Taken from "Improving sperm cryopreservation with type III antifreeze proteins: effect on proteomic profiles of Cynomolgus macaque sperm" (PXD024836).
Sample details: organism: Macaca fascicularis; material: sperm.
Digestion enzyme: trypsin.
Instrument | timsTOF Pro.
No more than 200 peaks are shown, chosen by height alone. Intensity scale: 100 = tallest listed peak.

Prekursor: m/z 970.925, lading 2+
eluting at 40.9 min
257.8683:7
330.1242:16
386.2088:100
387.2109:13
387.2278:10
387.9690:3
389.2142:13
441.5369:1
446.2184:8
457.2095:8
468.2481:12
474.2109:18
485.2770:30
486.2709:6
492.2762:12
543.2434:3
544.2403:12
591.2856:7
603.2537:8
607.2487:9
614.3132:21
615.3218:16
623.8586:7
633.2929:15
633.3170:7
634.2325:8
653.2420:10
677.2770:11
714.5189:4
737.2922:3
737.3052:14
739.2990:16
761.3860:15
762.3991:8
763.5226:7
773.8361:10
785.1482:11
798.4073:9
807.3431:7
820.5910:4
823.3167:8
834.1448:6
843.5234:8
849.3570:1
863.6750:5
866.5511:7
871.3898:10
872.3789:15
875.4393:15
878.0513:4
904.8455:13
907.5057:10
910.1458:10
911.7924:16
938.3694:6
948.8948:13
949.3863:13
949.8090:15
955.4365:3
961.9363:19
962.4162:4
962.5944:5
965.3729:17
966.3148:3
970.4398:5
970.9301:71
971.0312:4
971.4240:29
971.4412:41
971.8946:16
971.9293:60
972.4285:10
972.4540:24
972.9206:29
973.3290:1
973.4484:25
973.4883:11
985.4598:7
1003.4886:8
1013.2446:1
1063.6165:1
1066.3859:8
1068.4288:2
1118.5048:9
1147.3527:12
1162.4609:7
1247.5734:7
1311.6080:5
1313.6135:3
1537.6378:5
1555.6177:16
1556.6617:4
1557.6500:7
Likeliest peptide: EASSVSDFDQNFEVPNR
Match confidence: 0.99
Calculated mass: 1939.8548 Da
Cleavages seen: 9 of 16
Neutral mass: 1939.835 Da
Order not shown by the fragments: E1-V5, S6-D7, P15-R17
Explained peaks:
386.2088 → y3
485.2770 → y4
614.3132 → y5
761.3860 → y6
875.4393 → y7
1003.4886 → y8
1118.5048 → y9
633.2929 → y10++
474.2109 → b5
938.3694 → b9
1555.6177 → b14
468.2481 → y4-NH3
985.4598 → y8-H2O
1247.5734 → y10-H2O
543.2434 → b6-H2O
1162.4609 → b11-H2O
1537.6378 → b14-H2O
446.2184 → a5
961.9363 → parent-H2O++
962.4162 → parent-NH3++
970.9301 → parent++
387.2109 → y3 isotope
615.3218 → y5 isotope
971.4240 → parent++ isotope
971.9293 → parent++ 2nd isotope
972.4285 → parent++ 3rd isotope